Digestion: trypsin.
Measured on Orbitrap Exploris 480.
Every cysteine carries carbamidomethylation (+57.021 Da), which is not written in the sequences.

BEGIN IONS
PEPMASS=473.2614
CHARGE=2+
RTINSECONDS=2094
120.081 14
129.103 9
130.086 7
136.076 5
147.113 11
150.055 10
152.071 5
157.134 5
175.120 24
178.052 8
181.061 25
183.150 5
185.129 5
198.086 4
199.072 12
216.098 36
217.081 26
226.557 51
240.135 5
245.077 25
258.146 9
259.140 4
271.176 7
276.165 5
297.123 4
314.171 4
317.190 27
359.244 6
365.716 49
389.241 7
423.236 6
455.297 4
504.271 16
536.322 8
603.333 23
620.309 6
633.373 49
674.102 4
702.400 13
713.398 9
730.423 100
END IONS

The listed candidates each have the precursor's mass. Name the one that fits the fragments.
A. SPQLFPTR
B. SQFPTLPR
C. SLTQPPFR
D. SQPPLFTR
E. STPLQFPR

D
Count of matched b and y ions: 4 for A, 4 for B, 1 for C, 9 for D and 1 for E.

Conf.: confident
Assigned peaks: 120.081 Imm-F, 175.120 y1, 198.086 b2-H2O, 199.072 b2-NH3, 216.098 b2, 259.140 y2-NH3, 276.165 y2, 317.190 y5^2, 365.716 y6^2, 423.236 y3, 536.322 y4, 633.373 y5, 713.398 y6-NH3, 730.423 y6
Probable second peptide in the scan: DEVVDLEK (2+, m/z 473.74): 147.113 y1, 245.077 b2, 389.241 y3, 504.271 y4, 603.333 y5, 702.400 y6